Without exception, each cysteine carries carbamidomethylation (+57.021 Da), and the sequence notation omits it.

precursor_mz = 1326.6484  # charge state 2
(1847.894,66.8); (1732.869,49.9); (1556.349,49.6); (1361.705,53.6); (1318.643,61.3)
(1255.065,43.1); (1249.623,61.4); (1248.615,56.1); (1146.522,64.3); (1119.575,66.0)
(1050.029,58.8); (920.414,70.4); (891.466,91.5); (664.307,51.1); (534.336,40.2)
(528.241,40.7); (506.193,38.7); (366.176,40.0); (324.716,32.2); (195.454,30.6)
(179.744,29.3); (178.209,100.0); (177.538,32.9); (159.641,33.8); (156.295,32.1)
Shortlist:
#1 YLYDHLDKDQLEIDTINFSGPR [fairly high, 90%]
Formula: C119H178N30O39; Calculated mass: 2651.2867 Da; Error: -1.7 ppm; Share of listed intensity explained: 48%; Cleavages seen: 6 of 21; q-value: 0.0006; Source protein: Nicotinate-nucleotide adenylyltransferase (Fjoh_2441, A5FH54); Precursor neutral mass: 2651.282 Da; Order not shown by the fragments: Y1-L6, K8-Q10, I13-D14, T15-R22
Matched peaks: 891.466 = y8, 920.414 = b7, 1847.894 = y16, 1119.575 = y10, 1146.522 = b9-17, 1249.623 = y11 isotope, 1248.615 = y11, 1361.705 = y12, 1732.869 = y15, 366.176 = internal DHL

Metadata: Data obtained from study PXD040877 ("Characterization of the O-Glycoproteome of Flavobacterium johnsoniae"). Sample organism: Flavobacterium johnsoniae UW101. Sample details: strain: UW101; extract: SDS-PAGE gel bands, trypsin digest. The proteins underwent trypsin digestion. The data come from Orbitrap Fusion Lumos.